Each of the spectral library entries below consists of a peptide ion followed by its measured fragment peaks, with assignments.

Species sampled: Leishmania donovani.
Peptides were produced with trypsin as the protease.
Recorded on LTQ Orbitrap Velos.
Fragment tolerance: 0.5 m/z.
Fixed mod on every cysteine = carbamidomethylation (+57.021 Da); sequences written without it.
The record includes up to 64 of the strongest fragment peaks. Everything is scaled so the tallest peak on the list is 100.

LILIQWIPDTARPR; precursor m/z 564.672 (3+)
170.1 21
187.2 18
199.1 86 a(2)
227.1 100 b(2)
251.2 15
255.1 15 y(2)-NH3
272.2 23 y(2)
274.2 17
295.2 26
340.3 92 b(3)
347.2 17
358.4 14 y(6)++
387.3 19
406.7 21 y(7)++
425.4 37
428.3 15 y(3)
450.3 84
453.3 39 b(4)
463.4 33 y(8)++
466.3 13
468.3 23
475.3 22
497.2 25
506.5 15
511.3 14
516.4 17
517.4 37
520.3 23
528.9 23
533.7 17
581.4 29 b(5)
600.5 21 y(5)
611.6 13
612.4 15
614.4 21
616.5 22
620.3 54 y(10)++
621.0 20
636.4 32
643.4 14
646.4 12
648.3 27
654.3 23
677.1 49 y(11)++
690.1 22
695.2 18
701.4 13
715.0 16
717.0 26
721.8 30
729.6 27
731.4 13
733.7 94 y(12)++
738.6 31
739.4 65
741.5 38
747.5 13
752.5 13
767.6 19 b(6)
794.5 24
812.6 31 y(7)
854.7 15
912.6 16
964.6 17
How sure: confident

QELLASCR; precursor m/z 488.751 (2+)
147.1 6
158.1 11 y(1)-NH3
175.1 17 y(1)
185.1 6
201.1 22
212.1 37
215.1 6
217.1 23
227.1 10
229.0 11
240.0 37 b(2)-H2O
244.1 87
245.0 58
258.1 10 b(2)
260.1 6
262.1 6
271.2 8
288.2 17
289.2 10
300.1 8
304.1 9
318.2 7 y(2)-NH3
326.1 6
335.2 9 y(2)
339.2 7
341.1 67
353.2 22 b(3)-H2O
354.2 40 b(3)-NH3
371.2 19 b(3)
387.2 6
401.1 10
418.2 6
422.1 69 y(3)
428.2 11
433.2 6
434.2 7
438.3 12
439.2 42
448.2 6
457.2 8
464.2 6
493.2 100 y(4)
494.2 11 y(4) isotope
520.2 9
538.2 32
542.4 6
546.3 10
586.2 6
606.4 58 y(5)
618.5 8
630.3 7
633.3 14
638.5 12
650.3 6
674.4 8
675.4 16
715.5 6
719.4 44 y(6)
733.4 10
740.5 17
746.4 26
763.4 9
774.5 25
792.4 8
How sure: confident

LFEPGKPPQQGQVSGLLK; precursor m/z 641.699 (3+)
186.1 13
233.1 100 a(2)
261.1 45 b(2)
262.3 11
277.1 15
300.2 8
331.2 7
361.2 9
376.2 8
388.1 7
390.1 55 b(3)
394.2 34
397.2 10
414.2 8
437.1 7
451.3 10
468.2 9
475.2 10
493.2 8
506.2 7
507.2 10
510.2 10
517.2 9 y(5)
524.2 9
526.1 11 b(5)-H2O
529.3 17 y(10)++
539.3 7
541.5 14
545.2 7
551.3 9
559.3 9
561.5 9
569.3 9
576.1 7
589.3 10
608.3 8
611.4 9
616.5 9 y(6)
657.4 15
690.3 7 y(13)++
714.4 9
717.3 11
719.5 15
758.4 22
767.5 70 y(15)++
797.4 14
801.5 14 y(8)
819.5 8
823.1 15
832.2 19 y(16)++ or b(16)++
874.7 9
882.3 11
888.1 11
896.4 15
905.4 8 y(17)++
907.6 9
929.5 16 y(9)
936.5 7
988.4 9
992.5 9
1007.5 7
1040.2 9
1069.5 15
1162.7 13
How sure: confident

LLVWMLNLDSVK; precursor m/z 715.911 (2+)
227.2 73 b(2)
235.2 16
281.2 22
286.1 14
287.2 16
326.3 27 b(3)
400.3 16
413.3 13
436.3 12
457.3 12
460.3 13 y(8)++
471.3 13
484.5 20
489.2 12
512.3 15 b(4)
518.3 23
568.3 21
569.5 12
579.5 20
602.9 31 y(10)++
613.4 18
620.4 21
626.5 13
634.5 24
642.5 18
647.4 11
649.3 20
656.4 11
658.6 22
673.6 17
675.5 46 y(6)
679.9 15
680.9 21
752.6 16
756.5 12 b(6)
757.4 22
760.5 16
770.6 17
788.5 68 y(7)
816.4 14
855.6 16
868.6 12
872.5 18
884.4 13
887.3 19
901.4 15
910.3 17
919.5 100 y(8)
940.5 12
942.6 21
949.9 22
967.5 23
969.7 12
983.6 27 b(8)
1009.6 18
1023.2 11
1031.7 13
1089.5 15
1105.6 31 y(9)
1106.6 64
1107.6 24
1171.8 15
1204.6 77 y(10)
1318.7 13
How sure: confident

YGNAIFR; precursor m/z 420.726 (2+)
136.0 29
138.0 5
141.1 6
143.1 5
148.0 5
157.1 5 y(1)-H2O
158.0 6 y(1)-NH3
159.0 7
175.1 23 y(1)
183.1 34
185.1 9
199.2 24
211.1 33
221.0 21 b(2)
227.2 13
236.1 5
243.2 5
253.1 60
256.2 10
270.1 19
272.2 6
322.2 38 y(2)
324.2 6
327.3 5
335.2 14 b(3)
339.2 20 y(6)++
341.5 5
344.2 5
346.2 6
361.2 11
367.3 13
378.2 14 a(4)
385.3 7
389.3 10
391.4 6
435.3 54 y(3)
441.3 5
472.3 34
474.3 13
480.3 9
489.3 8 y(4)-NH3
502.3 5 b(5)-NH3
506.3 32 y(4)
516.4 33
519.3 6 b(5)
554.1 9
571.3 75
573.5 6
591.3 6
603.3 5 y(5)-NH3
620.4 42 y(5)
629.4 43
638.5 6
649.4 5 b(6)-NH3
655.4 14
660.4 12
666.4 26 b(6)
672.5 6
677.4 20 y(6)
682.4 6
684.5 5
710.5 5
725.4 100
742.5 8
How sure: confident